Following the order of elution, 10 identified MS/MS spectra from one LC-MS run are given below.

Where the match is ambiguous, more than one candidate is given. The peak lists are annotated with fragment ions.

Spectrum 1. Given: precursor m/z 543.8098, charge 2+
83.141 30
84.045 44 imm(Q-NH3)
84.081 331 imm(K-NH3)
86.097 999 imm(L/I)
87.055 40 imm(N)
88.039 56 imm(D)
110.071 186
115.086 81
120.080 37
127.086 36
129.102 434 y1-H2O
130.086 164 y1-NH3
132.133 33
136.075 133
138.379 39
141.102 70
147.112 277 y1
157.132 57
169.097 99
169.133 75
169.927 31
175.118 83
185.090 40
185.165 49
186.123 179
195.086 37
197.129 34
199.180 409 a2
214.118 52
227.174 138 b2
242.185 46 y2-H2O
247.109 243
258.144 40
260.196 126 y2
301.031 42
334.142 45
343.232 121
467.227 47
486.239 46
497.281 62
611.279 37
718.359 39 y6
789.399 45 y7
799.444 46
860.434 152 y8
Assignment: LIAATNQDLK [99%]
Elemental formula: C47H83N13O16
Precursor neutral mass: 1085.605 Da

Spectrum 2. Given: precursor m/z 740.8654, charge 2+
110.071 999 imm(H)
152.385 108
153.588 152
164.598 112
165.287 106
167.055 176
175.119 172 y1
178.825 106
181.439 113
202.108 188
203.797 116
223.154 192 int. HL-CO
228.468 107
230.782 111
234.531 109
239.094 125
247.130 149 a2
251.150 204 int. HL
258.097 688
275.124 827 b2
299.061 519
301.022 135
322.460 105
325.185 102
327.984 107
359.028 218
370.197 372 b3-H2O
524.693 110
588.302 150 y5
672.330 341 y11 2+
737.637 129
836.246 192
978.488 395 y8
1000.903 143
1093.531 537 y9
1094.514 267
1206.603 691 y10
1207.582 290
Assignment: HHLDQYVVGQER [99%]
Elemental formula: C64H97N21O20
Precursor neutral mass: 1479.716 Da

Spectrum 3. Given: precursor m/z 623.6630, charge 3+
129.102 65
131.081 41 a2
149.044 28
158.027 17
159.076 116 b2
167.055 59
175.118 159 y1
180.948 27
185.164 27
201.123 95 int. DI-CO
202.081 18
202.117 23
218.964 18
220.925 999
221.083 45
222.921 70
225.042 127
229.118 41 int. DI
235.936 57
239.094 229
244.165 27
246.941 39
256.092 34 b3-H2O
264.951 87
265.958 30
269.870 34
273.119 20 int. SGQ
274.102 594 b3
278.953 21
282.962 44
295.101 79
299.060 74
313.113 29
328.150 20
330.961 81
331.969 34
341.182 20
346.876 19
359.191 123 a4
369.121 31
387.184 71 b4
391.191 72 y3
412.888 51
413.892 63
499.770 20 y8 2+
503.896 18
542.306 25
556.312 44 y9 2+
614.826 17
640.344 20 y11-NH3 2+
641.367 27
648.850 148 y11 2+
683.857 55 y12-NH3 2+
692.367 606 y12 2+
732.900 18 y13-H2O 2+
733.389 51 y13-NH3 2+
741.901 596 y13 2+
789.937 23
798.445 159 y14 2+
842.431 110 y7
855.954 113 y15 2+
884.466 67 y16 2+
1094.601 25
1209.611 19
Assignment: TGDIVSGQIRPPKESER [99%]
Elemental formula: C78H133N25O28
Precursor neutral mass: 1867.967 Da

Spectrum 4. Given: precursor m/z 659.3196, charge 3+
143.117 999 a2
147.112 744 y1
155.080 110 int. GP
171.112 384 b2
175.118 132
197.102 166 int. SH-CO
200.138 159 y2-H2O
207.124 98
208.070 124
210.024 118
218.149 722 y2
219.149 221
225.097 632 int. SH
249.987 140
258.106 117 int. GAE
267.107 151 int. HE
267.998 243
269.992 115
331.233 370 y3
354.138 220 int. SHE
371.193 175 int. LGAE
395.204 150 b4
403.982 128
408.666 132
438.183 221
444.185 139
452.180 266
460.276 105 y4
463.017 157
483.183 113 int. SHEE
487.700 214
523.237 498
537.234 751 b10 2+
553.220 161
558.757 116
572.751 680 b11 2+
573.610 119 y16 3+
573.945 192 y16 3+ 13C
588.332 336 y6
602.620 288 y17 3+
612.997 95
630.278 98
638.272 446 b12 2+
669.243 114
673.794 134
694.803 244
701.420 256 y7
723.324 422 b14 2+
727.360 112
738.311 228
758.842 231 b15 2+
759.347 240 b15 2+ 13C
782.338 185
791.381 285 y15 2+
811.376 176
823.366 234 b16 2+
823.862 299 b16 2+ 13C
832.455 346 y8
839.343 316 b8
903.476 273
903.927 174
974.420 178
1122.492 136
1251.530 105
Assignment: AVSHEEEGPHAMLGAELAK [99%]
Elemental formula: C84H134N24O29S
Precursor neutral mass: 1974.937 Da

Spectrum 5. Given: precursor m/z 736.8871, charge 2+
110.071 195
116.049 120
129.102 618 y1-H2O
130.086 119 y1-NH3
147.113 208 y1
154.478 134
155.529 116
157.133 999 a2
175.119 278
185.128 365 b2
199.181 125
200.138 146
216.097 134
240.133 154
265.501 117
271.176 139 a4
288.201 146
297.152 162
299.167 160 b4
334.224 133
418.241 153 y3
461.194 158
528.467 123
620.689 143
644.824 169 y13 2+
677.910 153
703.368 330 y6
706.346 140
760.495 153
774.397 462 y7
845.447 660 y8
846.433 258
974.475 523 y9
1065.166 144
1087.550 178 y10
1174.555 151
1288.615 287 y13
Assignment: ALGGSLEAAGIDRDK [99%]
Elemental formula: C61H105N19O23
Precursor neutral mass: 1471.760 Da

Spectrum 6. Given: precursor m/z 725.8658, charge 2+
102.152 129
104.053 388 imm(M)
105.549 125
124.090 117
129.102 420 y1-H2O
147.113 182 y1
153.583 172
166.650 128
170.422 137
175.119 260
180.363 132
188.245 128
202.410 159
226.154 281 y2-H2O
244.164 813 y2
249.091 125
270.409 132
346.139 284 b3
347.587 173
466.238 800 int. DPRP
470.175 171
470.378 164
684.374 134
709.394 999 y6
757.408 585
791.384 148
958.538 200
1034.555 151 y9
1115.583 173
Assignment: VDMAPLDPRPDPK [90%]
Elemental formula: C63H103N17O20S
Precursor neutral mass: 1449.717 Da

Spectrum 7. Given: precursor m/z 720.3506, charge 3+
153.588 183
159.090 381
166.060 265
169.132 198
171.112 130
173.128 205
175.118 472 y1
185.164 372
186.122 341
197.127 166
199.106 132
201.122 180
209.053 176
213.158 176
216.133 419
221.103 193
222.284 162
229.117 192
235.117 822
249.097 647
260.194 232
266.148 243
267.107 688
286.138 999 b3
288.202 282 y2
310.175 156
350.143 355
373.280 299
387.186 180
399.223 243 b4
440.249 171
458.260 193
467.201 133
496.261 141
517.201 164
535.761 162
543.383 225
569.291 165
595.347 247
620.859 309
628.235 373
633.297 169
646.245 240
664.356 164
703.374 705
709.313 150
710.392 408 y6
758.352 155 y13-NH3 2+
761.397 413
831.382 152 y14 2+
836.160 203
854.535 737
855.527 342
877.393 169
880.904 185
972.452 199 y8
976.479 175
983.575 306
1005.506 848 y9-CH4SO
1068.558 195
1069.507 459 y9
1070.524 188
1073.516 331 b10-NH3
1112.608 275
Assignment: ADVIVEYDGKPM[Oxidation]DSPTHLR [90%]
Elemental formula: C93H147N25O32S
Precursor neutral mass: 2158.030 Da

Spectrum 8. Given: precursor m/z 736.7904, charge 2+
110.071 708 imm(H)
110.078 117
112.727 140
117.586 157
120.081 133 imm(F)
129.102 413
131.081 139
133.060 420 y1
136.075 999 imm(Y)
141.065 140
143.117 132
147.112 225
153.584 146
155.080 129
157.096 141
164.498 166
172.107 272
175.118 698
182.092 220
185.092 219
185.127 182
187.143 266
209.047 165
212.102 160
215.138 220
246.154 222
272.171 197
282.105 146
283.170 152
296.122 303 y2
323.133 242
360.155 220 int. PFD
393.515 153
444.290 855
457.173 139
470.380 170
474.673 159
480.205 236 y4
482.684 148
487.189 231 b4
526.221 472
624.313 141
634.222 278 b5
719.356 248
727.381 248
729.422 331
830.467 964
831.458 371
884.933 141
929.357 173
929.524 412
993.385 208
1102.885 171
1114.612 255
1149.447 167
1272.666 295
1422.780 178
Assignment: HYADM[Oxidation]PFDPSYN [90%]
Elemental formula: C66H85N15O22S
Precursor neutral mass: 1471.566 Da
Likely also present: QAGTNAVTVADGVIR [z=2] - 175.118 -> y1, 444.290 -> y4, 729.422 -> y7, 830.467 -> y8, 1114.612 -> y11

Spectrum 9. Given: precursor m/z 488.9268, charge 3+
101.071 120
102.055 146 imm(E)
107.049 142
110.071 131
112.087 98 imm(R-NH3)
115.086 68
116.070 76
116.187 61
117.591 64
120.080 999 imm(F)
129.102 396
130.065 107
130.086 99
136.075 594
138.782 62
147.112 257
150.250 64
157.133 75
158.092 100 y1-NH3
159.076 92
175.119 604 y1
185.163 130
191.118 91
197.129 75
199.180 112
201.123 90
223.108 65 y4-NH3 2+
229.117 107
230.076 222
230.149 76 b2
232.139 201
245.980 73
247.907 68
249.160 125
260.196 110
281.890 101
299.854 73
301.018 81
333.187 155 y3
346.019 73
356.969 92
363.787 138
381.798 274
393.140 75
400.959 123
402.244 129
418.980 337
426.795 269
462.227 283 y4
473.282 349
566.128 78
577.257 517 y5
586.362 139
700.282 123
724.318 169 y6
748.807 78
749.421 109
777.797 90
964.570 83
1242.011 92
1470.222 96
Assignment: TKVILDAFDESAR [99%]
Elemental formula: C64H105N17O22
Precursor neutral mass: 1463.759 Da

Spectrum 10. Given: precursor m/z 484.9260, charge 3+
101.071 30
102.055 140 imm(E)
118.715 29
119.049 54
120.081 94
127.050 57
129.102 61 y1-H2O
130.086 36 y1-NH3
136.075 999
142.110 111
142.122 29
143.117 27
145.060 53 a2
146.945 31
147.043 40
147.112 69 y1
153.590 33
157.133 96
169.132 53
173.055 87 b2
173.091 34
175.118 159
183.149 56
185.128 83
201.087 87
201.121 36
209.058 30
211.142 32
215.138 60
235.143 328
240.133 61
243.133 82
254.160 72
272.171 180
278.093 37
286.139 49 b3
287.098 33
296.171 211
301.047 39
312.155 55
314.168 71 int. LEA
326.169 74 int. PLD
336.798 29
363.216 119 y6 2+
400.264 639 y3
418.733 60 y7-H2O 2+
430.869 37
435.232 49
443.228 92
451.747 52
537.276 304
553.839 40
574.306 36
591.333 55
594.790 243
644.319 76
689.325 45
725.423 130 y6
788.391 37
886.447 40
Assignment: DGLEALEPLDPRK [90%]
Elemental formula: C63H105N17O22
Precursor neutral mass: 1451.756 Da

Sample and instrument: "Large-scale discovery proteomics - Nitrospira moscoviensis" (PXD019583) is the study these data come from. Source organism: Nitrospira moscoviensis. The digest was prepared with trypsin. Run on Q Exactive.